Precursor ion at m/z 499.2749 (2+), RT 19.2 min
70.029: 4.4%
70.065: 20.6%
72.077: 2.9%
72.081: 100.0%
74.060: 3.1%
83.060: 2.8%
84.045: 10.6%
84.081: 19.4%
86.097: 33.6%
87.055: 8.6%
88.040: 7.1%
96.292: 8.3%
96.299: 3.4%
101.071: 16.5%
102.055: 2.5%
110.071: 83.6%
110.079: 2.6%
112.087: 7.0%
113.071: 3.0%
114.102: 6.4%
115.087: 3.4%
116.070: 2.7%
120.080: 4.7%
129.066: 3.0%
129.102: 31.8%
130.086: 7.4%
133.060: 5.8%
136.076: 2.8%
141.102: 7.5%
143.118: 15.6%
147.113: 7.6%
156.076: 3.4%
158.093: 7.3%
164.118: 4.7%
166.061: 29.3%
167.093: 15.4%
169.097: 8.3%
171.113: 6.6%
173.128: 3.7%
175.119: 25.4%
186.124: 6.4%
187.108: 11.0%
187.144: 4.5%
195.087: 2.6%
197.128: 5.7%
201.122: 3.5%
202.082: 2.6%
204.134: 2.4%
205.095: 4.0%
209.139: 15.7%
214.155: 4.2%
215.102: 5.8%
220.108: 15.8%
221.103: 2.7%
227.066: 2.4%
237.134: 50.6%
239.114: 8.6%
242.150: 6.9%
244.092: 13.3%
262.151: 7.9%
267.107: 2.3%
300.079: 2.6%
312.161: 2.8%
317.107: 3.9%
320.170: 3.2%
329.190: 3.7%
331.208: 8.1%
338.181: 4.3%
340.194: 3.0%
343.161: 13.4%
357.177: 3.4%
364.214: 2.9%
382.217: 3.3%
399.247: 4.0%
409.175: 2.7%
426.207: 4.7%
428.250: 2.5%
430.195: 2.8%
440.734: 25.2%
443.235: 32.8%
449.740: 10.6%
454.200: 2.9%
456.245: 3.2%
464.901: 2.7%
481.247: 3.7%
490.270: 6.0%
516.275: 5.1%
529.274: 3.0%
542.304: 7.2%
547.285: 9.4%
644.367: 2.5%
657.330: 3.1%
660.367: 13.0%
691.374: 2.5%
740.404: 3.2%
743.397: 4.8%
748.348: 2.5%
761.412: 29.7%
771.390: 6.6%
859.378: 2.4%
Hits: {"VHTLSEGVR": "99%"}
Modifications: none | Chemical formula: C42H72N14O14 | Calculated monoisotopic mass: 996.5352 Da | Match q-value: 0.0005 | Order not fixed by the main ion series: S5-E6, G7-V8
Peak assignments:
ion	m/z
y1	175.119
y3	331.208
y5	547.285
y6	660.367
y7	761.412
y8++	449.740
b2	237.134
b3	338.181
y1-NH3	158.093
y5-H2O	529.274
y7-H2O	743.397
y8-H2O++	440.734
b3-H2O	320.170
a2	209.139
precursor-H2O++	490.270
internal LS-CO	173.128
internal LS	201.122
internal HT-H2O	221.103
internal HT	239.114
immonium V	72.081
immonium T	74.060
immonium E-H2O	84.045
immonium L/I	86.097
immonium E	102.055
immonium H	110.071
immonium R-NH3	112.087

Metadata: Species sampled: Escherichia coli. Cleavage enzyme: trypsin. Instrument = Q Exactive; fragmentation = HCD.